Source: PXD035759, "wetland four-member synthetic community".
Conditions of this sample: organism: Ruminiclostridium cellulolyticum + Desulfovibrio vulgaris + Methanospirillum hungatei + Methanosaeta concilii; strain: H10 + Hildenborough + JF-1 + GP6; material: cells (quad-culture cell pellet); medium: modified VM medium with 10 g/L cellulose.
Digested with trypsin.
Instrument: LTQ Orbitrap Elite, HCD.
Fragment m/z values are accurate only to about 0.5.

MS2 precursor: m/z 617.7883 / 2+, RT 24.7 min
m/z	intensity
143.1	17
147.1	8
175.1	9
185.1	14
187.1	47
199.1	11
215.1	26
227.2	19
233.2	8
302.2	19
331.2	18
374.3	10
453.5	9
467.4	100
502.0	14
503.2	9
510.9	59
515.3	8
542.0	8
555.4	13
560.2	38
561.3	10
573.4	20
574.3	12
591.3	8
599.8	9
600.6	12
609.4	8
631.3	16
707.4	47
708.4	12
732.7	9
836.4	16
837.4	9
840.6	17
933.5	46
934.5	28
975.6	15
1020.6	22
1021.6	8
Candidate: DVSPEFGGDVGR
Probability correct: 99%
Other candidates: n/a
Modified residues: none
Elemental formula: C52H79N15O20
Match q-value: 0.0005
Protein: S-layer domain protein (Ccel_0039, B8I3V0)
Neutral mass: 1233.562 Da
Residues the ladder does not order: D1-V2, G8-D9, V10-G11
Matched peaks: 467.4 -> y9^2; 510.9 -> y10^2; 707.4 -> y7; 187.1 -> a2; 933.5 -> y9; 560.2 -> y6; 934.5 -> y9 M+1; 215.1 -> b2; 1020.6 -> y10; 302.2 -> b3; 331.2 -> y3; 836.4 -> y8; 708.4 -> y7 M+1; 561.3 -> y6 M+1; 503.2 -> y5; 837.4 -> y8 M+1; 175.1 -> y1; 1021.6 -> y10 M+1